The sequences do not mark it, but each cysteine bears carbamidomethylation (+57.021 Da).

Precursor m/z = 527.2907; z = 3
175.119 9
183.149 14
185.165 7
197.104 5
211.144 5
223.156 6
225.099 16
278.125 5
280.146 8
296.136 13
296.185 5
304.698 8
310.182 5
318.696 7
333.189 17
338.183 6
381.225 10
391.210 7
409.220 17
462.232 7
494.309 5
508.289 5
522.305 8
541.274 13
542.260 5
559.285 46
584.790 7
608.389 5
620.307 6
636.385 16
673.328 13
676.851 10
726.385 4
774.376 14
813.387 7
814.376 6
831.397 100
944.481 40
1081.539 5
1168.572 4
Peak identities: 175.12 (y1), 333.19 (y3), 462.23 (y4), 559.29 (y5), 280.15 (y5^2+), 673.33 (y6), 774.38 (y7), 831.40 (y8), 944.48 (y9), 1081.54 (y10), 541.27 (y10^2+), 1168.57 (y11), 584.79 (y11^2+), 620.31 (y12^2+), 676.85 (y13^2+), 726.39 (y14^2+), 636.39 (b6), 318.70 (b6^2+), 542.26 (y5-NH3), 813.39 (y8-H2O), 814.38 (y8-NH3), 211.14 (b2-NH3), 310.18 (b6-NH3^2+), 608.39 (a6), 197.10 (int(SH-CO)), 225.10 (int(SH)), 278.13 (int(ASH-H2O)), 296.14 (int(ASH)), 338.18 (int(SHI)), 409.22 (int(IASH))
Likeliest peptide: KVIASHIGTNPETGR
Estimated probability: 99%
Also possible: none
Formula: C67H114N22O22 | Calculated monoisotopic mass: 1578.8478 Da | Error: +1.6 ppm | Backbone bonds with an ion: 13 of 14 | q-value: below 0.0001 | Precursor neutral mass: 1578.850 Da

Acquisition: The sample derives from Fusobacterium nucleatum subsp. nucleatum ATCC 23726. Recorded for this sample: strain: ATCC 23726; material: cells; genome: NZ_CP028109.1. Protease: trypsin. How were the spectra acquired? On Orbitrap Fusion, using HCD.